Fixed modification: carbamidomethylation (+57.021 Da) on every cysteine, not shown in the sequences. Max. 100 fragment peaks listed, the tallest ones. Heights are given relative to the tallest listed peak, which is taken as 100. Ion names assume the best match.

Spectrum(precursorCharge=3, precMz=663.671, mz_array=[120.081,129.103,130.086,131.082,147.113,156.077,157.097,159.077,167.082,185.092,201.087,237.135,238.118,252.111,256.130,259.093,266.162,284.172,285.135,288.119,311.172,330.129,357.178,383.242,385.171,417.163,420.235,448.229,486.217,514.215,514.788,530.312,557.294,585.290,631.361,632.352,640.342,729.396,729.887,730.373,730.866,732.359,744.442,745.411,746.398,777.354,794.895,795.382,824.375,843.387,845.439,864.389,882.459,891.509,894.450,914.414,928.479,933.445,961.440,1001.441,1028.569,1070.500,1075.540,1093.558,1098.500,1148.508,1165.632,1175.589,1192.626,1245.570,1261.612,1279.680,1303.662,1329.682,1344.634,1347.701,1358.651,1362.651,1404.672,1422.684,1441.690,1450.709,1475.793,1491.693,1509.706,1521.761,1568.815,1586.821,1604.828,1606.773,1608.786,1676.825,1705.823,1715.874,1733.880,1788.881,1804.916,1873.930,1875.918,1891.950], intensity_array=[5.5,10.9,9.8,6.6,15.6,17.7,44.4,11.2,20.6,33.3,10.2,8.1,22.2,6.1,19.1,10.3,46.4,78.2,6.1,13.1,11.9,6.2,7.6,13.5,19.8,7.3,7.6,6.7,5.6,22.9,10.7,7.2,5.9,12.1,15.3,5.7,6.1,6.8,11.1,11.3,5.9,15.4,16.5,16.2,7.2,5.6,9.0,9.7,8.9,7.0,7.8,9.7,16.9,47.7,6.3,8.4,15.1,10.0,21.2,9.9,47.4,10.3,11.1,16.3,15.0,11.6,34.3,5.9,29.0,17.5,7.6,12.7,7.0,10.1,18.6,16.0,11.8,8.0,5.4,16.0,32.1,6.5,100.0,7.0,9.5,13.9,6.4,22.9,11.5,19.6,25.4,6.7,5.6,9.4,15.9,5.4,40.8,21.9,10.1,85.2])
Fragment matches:
* 147.113 = y(1)
* 284.172 = y(2)
* 383.242 = y(3)
* 530.312 = y(4)
* 631.361 = y(5)
* 744.442 = y(6)
* 891.509 = y(7)
* 1028.569 = y(8)
* 514.788 = y(8)^2
* 1165.632 = y(9)
* 1279.680 = y(10)
* 640.342 = y(10)^2
* 1475.793 = y(12)
* 1604.828 = y(13)
* 1733.880 = y(14)
* 1804.916 = y(15)
* 1891.950 = y(16)
* 185.092 = b(2)
* 256.130 = b(3)
* 385.171 = b(4)
* 514.215 = b(5)
* 824.375 = b(8)
* 961.440 = b(9)
* 1098.500 = b(10)
* 1245.570 = b(11)
* 1358.651 = b(12)
* 1606.773 = b(14)
* 1705.823 = b(15)
* 129.103 = y(1)-18
* 130.086 = y(1)-17
* 266.162 = y(2)-18
* 729.396 = y(12)-18^2
* 729.887 = y(12)-17^2
* 1586.821 = y(13)-18
* 1715.874 = y(14)-18
* 894.450 = y(15)-17^2
* 1873.930 = y(16)-18
* 167.082 = b(2)-18
* 238.118 = b(3)-18
* 1441.690 = b(13)-18
* 795.382 = b(14)-17^2
* 157.097 = a(2)
* 357.178 = a(4)
* 933.445 = a(9)
* 1070.500 = a(10)
* 131.082 = int SA-28
* 159.077 = int SA
* 201.087 = int AE
* 237.135 = int VH
* 252.111 = int NH
* 259.093 = int EE
* 285.135 = int HF
* 288.119 = int SAE
* 311.172 = int PVN
* 330.129 = int AEE
* 417.163 = int SAEE
* 448.229 = int PVNH
* 585.290 = int PVNHH
* 732.359 = int PVNHHF
* 120.081 = imm. F
Possible identities:
- PSAEEPVNHHFITFVHK 99%
Formula: C92H133N25O25
Monoisotopic mass: 1987.9904 Da
Explained intensity: 74%
Order taken from the database: P6-V7

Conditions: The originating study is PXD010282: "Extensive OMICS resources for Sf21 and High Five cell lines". The study's record names Spodoptera frugiperda and Trichoplusia ni. Sample details: strain: High Five; material: cells; extract: tryptic peptides, high pH reversed-phase prefractionated; method: MaxQuant Andromeda peak list, HCD FTMS. Proteins were subjected to digestion with trypsin. Charge deconvolution was applied to those fragments whose charge was readable.